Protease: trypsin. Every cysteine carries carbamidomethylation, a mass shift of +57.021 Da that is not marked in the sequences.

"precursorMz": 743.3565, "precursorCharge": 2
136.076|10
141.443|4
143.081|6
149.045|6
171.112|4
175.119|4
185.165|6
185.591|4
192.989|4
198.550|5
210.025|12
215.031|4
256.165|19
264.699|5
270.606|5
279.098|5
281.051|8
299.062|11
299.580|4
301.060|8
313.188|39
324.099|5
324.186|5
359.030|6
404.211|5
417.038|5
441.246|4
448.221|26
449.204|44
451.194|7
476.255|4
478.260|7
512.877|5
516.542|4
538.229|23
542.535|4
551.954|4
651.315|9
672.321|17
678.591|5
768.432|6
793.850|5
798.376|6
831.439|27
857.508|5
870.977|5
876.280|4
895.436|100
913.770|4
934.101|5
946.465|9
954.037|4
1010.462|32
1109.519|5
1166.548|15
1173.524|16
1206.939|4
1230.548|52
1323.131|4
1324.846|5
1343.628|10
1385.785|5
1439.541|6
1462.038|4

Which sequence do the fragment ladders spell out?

Taking the precursor at m/z 743.3565 with its charge of 2+, we get a neutral mass of 1484.698 Da.

In the y series, reading runs from the C-terminus and begins at water plus a proton (19.018):
y1 175.119: +156.101 = R
y3 451.194: +276.075 = a gap that may be E + M(+15.99) (this step gives no order)
y4 538.229: +87.035 = S
y5 651.315: +113.086 = L/I
y6 798.376: +147.061 = F
y7 895.436: +97.060 = P
y8 1010.462: +115.026 = D
y9 1173.524: +163.062 = Y
y10 1230.548: +57.024 = G
y11 1343.628: +113.080 = L/I
Interval from the last y ion to the full peptide (MH+): 142.08 = a gap consistent with A + A

With a proton (1.007) as the starting point, the b ladder from the N-terminus reads:
b? 143.081: +142.074 = a gap consistent with A + A
b? 256.165: +113.084 = L/I
b? 313.188: +57.023 = G
b? 476.255: +163.067 = Y

Combined: <gap 142.074>LGYDPFLS<gap 276.075>R. These steps give only the mass of each gap. Any L could be I.

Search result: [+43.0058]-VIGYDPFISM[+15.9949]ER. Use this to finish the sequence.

Gap 142.074 -> [+43.0058]-V (142.074)
Gap 276.075 -> M[+15.9949]E (276.078)
Calculated mass 1484.697 Da; observed 1484.698 Da.

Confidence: 85%
Peak labels:
895.436  y(7)
1230.548  y(10)
449.204  internal IGYD
313.188  b(3)
1010.462  y(8)
831.439  y(7)-64
448.221  y(7)^2+
538.229  y(4)
256.165  b(2)
672.321  y(11)^2+
1173.524  y(9)
1166.548  y(10)-64
136.076  imm Y
1343.628  y(11)
651.315  y(5)
946.465  y(8)-64
451.194  y(3)
143.081  b(1)
798.376  y(6)
279.098  internal YD
171.112  internal IG
476.255  b(4)
175.119  y(1)